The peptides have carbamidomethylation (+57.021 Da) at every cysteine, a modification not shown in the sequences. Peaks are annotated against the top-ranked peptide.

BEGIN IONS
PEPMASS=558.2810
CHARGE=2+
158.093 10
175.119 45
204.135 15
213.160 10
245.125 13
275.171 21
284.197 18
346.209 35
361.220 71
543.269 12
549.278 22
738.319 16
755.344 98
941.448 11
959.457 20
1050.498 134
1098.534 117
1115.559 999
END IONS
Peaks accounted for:
175.119: y1 +R
361.220: y3 +VS
959.457: y10
543.269: b6
755.344: b8 +PD
941.448: b10 +VS
158.093: y1-NH3
245.125: y2-NH3
738.319: b8-NH3
549.278: prec-H2O²⁺
1115.559: prec
Best hit: RGNASGPDVSR
Certainty: very likely
Chemical formula: C43H74N18O17 | Mass error: -0.4 ppm | Share of listed intensity explained: 79% | Neutral mass: 1114.547 Da | Stretches of unproven order: G2-G6, P7-D8, V9-S10

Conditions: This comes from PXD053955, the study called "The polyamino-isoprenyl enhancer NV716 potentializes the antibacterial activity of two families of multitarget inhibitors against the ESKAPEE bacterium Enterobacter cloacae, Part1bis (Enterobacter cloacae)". Organism of origin: Enterobacter cloacae. Recorded for this sample: strain: ATCC 23355; material: cell lysate; extract: streptavidin enrichment of click-labelled proteins. Proteolysis: trypsin. Instrument | Q Exactive Plus. Charge deconvolution was applied to those fragments whose charge was readable.